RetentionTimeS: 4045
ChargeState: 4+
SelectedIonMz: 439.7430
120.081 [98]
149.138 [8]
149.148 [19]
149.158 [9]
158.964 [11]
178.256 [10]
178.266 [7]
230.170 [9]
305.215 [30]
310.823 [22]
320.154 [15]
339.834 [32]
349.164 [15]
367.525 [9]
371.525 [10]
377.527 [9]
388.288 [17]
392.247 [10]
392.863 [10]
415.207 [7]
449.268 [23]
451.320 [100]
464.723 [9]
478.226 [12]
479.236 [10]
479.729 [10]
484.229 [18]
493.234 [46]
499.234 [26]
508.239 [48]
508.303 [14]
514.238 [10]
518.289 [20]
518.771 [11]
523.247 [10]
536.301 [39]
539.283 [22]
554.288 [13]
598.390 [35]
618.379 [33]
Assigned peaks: 451.32: y1; 598.39: y2; 518.77: y6^2; 554.29: y7^2; 392.25: b1; 449.27: b2; 536.30: b3; 518.29: b3-H2O; 508.30: a3; 120.08: imm(F); 305.22: tag ion
Best hit: (tmtpro)-SGSLAAESIFK(tmtpro) plus a calcium ion in place of two protons (+37.947 Da), site not determined, 0.90
Source protein: Electron transfer flavoprotein-ubiquinone oxidoreductase, mitochondrial (Etfdh, Q921G7)
Location: 405-415
Neutral mass: 1754.943 Da

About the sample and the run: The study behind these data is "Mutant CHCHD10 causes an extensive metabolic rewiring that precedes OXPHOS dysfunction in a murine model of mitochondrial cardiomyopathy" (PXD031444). The sample is from Mus musculus. enzyme=trypsin. The instrument in this experiment was Orbitrap Fusion Lumos; ions were fragmented by HCD.